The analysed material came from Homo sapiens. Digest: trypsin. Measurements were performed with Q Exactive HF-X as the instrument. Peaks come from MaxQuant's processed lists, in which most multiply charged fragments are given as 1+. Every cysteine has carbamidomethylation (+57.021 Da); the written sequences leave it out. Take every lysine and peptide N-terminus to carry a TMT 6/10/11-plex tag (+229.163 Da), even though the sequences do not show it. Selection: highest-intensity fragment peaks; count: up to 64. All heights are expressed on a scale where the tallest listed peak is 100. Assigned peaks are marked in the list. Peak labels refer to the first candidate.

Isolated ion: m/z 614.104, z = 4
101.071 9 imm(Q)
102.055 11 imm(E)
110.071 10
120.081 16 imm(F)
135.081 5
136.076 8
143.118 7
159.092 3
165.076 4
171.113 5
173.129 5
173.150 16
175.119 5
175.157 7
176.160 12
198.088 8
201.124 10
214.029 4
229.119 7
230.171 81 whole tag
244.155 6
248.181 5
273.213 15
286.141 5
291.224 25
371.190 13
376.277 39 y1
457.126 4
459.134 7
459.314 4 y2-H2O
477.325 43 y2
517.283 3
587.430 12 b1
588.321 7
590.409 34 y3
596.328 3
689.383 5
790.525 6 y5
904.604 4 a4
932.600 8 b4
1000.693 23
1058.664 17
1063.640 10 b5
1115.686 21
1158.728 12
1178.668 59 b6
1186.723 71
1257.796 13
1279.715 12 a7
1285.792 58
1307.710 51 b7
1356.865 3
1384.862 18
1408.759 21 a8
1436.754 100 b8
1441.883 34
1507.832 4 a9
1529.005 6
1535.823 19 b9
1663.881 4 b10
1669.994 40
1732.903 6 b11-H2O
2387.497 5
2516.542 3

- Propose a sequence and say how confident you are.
  KPTFMDEEVQSILTK
Confidence: 99%

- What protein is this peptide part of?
  Small ribosomal subunit protein mS22 (MRPS22, P82650), residues 67 to 81.

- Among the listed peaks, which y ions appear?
  y1, y2, y3 and y5.

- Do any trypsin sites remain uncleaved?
  No, none.